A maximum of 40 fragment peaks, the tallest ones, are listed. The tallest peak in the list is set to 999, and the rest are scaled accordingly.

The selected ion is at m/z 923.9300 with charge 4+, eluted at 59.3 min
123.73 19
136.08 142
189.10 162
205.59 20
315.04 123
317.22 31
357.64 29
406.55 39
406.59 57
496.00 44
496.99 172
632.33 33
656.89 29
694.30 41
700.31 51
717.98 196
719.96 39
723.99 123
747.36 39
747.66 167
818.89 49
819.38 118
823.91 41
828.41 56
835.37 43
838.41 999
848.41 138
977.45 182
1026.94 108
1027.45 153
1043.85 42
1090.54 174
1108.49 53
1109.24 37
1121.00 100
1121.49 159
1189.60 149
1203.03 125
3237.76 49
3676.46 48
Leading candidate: [Acetyl]-FPTSLGGHGADAMHTDPDYSAAYVVIETDAEDGIK (90%)
Molecular formula: C161H238N40O58S
Calculated mass: 3691.6624 Da
Protein's organism: Homo sapiens
Order taken from the database: F1-A22, A30-D32, G33-K35
Identified fragments: {"136.08": "imm(Y)", "317.22": "y3", "632.33": "y6", "747.36": "y7", "835.37": "b24³⁺", "848.41": "y8", "977.45": "y9", "1090.54": "y10", "1121.49": "b22²⁺", "1189.60": "y11", "1203.03": "b23²⁺"}

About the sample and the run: The biological source of the sample is Homo sapiens. Proteolysis: trypsin. Fragment ions were generated by HCD.